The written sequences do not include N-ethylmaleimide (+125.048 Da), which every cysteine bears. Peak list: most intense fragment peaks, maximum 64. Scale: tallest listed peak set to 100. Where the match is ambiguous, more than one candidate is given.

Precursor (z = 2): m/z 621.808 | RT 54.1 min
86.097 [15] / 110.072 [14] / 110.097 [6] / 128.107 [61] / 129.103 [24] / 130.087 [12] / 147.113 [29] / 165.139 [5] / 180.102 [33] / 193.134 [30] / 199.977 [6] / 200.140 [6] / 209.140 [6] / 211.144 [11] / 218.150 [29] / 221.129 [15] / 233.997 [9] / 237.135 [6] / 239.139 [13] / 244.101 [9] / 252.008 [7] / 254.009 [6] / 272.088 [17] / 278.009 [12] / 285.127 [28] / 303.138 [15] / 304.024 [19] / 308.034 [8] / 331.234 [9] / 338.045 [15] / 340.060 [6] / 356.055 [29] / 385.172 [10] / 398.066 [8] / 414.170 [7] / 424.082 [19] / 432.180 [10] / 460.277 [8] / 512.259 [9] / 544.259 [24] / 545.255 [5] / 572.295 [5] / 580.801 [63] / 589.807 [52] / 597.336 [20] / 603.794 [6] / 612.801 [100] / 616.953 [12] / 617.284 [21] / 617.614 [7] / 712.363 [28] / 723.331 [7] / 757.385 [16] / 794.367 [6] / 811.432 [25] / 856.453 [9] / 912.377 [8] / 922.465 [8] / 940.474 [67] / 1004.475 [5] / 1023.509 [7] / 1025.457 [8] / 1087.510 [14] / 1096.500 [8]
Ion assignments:
  147.113 y1 +K
  218.150 y2 +A
  331.234 y3 +I
  460.277 y4 +E
  597.336 y5 +H
  712.363 y6 +D
  811.432 y7 +V
  940.474 y8 +E
  1087.510 y9 +M[Oxidation]
  544.259 y9++
  303.138 b2 +[Acetyl]-LM[Oxidation]
  432.180 b3 +E
  912.377 b7
  1025.457 b8 +I
  1096.500 b9 +A
  129.103 y1-H2O
  130.087 y1-NH3
  200.140 y2-H2O
  922.465 y8-H2O
  1023.509 y9-CH4SO
  512.259 y9-CH4SO++
  239.139 b2-CH4SO
  285.127 b2-H2O
  414.170 b3-H2O
  128.107 a1
  589.807 p-CH4SO++
  612.801 p-H2O++
  86.097 imm L/I
  110.072 imm H
Interpretation: [Acetyl]-LM[Oxidation]EVDHEIAK (55%); or something unlisted (45%)
Observed mass: 1241.601 Da

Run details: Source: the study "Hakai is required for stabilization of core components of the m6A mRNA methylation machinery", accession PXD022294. Material from Drosophila melanogaster was analysed. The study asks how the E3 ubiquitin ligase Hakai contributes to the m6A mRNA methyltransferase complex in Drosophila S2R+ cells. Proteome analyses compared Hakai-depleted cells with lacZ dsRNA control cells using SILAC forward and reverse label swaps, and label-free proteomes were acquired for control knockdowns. Digestion of the proteins employed trypsin. Instrument and fragmentation method: Q Exactive Plus, HCD.